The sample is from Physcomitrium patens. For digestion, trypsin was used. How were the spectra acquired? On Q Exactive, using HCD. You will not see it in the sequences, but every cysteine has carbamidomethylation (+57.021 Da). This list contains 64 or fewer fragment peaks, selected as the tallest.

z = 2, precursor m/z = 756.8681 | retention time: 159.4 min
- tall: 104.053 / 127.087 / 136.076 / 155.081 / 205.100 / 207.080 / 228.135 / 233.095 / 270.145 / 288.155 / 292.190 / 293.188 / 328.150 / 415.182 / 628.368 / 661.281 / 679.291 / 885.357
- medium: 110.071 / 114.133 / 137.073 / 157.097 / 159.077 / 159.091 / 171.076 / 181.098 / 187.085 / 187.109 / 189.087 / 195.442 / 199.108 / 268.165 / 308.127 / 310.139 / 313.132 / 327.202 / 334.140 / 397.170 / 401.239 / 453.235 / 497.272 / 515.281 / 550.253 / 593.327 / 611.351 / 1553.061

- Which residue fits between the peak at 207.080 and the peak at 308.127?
  Observed 101.047, residue mass 101.048, matched to threonine (T).

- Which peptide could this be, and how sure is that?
  STVINLPTESYTMG (prob. 99%)

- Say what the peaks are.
  104.053: imm. M
136.076: imm. Y
171.076: b2-H2O
181.098: int PT-H2O
189.087: b2
199.108: int PT
205.100: int TM-CO
207.080: y2
228.135: int IN
233.095: int TM
270.145: b3-H2O
288.155: b3
308.127: y3
310.139: int PTE-H2O
327.202: int VIN
328.150: int PTE
401.239: b4
415.182: int PTES
497.272: b5-H2O
515.281: b5
628.368: b6
679.291: int PTESYT
885.357: y8